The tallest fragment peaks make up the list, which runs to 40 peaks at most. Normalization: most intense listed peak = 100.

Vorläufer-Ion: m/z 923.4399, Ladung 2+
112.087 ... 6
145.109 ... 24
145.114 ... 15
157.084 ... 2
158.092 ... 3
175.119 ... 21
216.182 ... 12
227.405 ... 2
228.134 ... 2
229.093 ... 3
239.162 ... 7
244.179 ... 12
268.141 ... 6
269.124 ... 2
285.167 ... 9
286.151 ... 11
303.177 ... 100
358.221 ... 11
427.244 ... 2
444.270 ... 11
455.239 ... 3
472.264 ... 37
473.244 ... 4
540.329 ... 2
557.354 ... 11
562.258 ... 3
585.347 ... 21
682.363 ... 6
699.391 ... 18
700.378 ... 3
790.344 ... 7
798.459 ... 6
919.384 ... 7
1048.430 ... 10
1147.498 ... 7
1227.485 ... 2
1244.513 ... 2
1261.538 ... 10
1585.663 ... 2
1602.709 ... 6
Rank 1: (+144.10)-VNNLNVEENNSGDQR
Assignment confidence: 0.99
Alternative assignments: nothing close
Formula: C70[13C]3H120N25[15N]O30; Calculated mass: 1844.8735 Da; Explained intensity: 88%; Bonds covered: 11 of 14; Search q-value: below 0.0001; Source protein: Melanoma-associated antigen D1 (Maged1, Q9QYH6); Precursor neutral mass: 1844.865 Da
Peak labels:
112.087: imm. R-NH3
145.109: intact tag
158.092: y1-NH3
175.119: y1
216.182: a1
228.134: int NL
229.093: int NN
244.179: b1
285.167: y2-H2O
286.151: y2-NH3
303.177: y2
358.221: b2
444.270: a3
455.239: b3-NH3
472.264: b3
557.354: a4
562.258: y5
585.347: b4
682.363: b5-NH3
699.391: b5
790.344: y7
798.459: b6
919.384: y8
1048.430: y9
1147.498: y10
1244.513: y11-NH3
1261.538: y11
1602.709: y14

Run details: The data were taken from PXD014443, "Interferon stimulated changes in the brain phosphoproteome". The sample was taken from Mus musculus. The protease here was trypsin. Measured on Q Exactive.